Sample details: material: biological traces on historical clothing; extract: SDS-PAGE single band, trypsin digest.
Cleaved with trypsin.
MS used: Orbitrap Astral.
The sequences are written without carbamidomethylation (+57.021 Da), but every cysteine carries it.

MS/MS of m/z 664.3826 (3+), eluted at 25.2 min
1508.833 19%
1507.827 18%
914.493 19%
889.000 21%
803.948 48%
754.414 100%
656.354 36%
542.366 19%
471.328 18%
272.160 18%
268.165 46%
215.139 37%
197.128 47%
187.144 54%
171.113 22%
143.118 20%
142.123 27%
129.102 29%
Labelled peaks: 471.33: y4, 542.37: y5 +A, 914.49: y8 +NEE, 656.35: y11^2 +HFI, 1507.83: y13 +PV, 754.41: y13^2, 803.95: y14^2 +V, 889.00: y16^2 +AV, 215.14: b2 +LT, 129.10: y1-H2O, 197.13: b2-H2O, 268.17: b3-H2O, 187.14: a2, 143.12: internal AV-CO, 171.11: internal AV, 272.16: internal TAV, 1508.83: y13 M+1
Rank 1: LTAVVPVHFINEEAPVKK (confidence 0.90)
Modifications: none
Theoretical neutral mass: 1990.1251 Da
Bonds covered: 7 of 17
Order not shown by the fragments: L1-T2, A3-V4, P6-V7, H8-I10, N11-E13, P15-K18